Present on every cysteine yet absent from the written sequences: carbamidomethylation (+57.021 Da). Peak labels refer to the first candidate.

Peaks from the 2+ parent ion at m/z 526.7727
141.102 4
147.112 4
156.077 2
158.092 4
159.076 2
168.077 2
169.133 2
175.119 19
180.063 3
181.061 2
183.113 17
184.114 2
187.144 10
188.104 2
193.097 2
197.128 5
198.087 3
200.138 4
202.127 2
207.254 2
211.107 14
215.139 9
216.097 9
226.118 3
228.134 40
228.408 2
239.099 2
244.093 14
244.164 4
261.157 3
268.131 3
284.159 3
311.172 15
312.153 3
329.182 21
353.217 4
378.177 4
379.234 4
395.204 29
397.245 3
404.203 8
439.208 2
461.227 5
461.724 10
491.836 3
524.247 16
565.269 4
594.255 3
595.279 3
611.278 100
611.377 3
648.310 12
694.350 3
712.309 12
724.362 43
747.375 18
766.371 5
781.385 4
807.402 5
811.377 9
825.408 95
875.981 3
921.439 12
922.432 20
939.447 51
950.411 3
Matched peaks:
y1 +R: 175.119
y3 +GY: 395.204
y4 +E: 524.247
y5 +S: 611.278
y6 +L: 724.362
y7 +T: 825.408
y8 +N: 939.447
b2 +IN: 228.134
b3 +T: 329.182
y1-NH3: 158.092
y3-NH3: 378.177
y5-NH3: 594.255
y7-H2O: 807.402
y7-H2O^2+: 404.203
y8-H2O: 921.439
y8-NH3: 922.432
y8-H2O^2+: 461.227
b2-NH3: 211.107
b3-H2O: 311.172
b3-NH3: 312.153
a2: 200.138
internal-TL-CO: 187.144
internal-NT-CO: 188.104
internal-TL-H2O: 197.128
internal-NT-H2O: 198.087
internal-TL: 215.139
internal-NT: 216.097
Best match: INTLSEGYR
Assignment confidence: firm, 99%
Formula: C45H73N13O16; Mass error: +1.0 ppm; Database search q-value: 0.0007; From protein: Fibrinogen C-terminal domain-containing protein (B9G79_06400, A0A1Z3N6Y2); Location: 18-26; Taxon: Bdellovibrio bacteriovorus; Precursor neutral mass: 1051.531 Da; Stretches of unproven order: G7-Y8

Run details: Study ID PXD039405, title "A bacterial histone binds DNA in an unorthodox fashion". The peptides come from proteins digested with trypsin. Fragmentation mode: HCD.